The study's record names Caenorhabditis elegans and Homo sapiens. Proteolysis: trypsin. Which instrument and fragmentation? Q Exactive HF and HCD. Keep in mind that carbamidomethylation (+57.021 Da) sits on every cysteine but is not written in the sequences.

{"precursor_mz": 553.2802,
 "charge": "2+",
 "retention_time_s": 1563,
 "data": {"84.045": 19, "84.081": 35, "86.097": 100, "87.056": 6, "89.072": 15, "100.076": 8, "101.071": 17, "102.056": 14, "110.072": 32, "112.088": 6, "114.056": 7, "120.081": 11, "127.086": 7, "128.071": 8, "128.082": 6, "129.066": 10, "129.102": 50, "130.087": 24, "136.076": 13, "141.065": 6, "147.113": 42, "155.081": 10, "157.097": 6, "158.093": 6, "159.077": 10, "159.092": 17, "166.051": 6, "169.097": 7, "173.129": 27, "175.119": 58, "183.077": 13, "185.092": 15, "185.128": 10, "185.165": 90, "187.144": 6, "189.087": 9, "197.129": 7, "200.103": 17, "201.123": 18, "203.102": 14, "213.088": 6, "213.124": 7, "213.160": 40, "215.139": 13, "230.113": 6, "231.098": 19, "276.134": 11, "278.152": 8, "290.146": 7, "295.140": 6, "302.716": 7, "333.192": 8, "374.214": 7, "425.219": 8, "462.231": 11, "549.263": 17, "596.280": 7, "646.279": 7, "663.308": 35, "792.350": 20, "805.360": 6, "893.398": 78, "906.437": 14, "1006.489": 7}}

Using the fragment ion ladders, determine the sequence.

For precursor m/z 553.2802 and charge 2+: neutral mass 1104.546 Da.

y series | from C-terminus | start H2O + H+ (19.018):
y1 175.119: +156.101 = R
y2 290.146: +115.027 = D
y4 462.231: +172.085 = a mass that would fit A + T
y5 549.263: +87.032 = S
y6 663.308: +114.045 = N
y7 792.350: +129.042 = E
y8 893.398: +101.048 = T
y9 1006.489: +113.091 = L/I
From the last y ion up to MH+: 99.06 = V

Combined: VLTENS<gap 172.085>DR. These steps give only the mass of each gap. Any L could be I.

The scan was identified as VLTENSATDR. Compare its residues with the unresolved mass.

- AT: calculated 172.085, observed 172.085
Whole peptide: calculated 1104.541 Da, measured 1104.546.

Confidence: 0.99
Fragment annotation:
84.045: imm. E-H2O
86.097: imm. L/I
87.056: imm. N
102.056: imm. E
112.088: imm. R-NH3
141.065: SA-H2O internal
158.093: y1-NH3
159.077: SA internal
175.119: y1
185.165: a2
187.144: LT-CO internal
197.129: LT-H2O internal
203.102: TE-CO internal
213.088: TE-H2O internal
213.160: b2
215.139: LT internal
231.098: TE internal
290.146: y2
462.231: y4
549.263: y5
646.279: y6-NH3
663.308: y6
792.350: y7
893.398: y8
1006.489: y9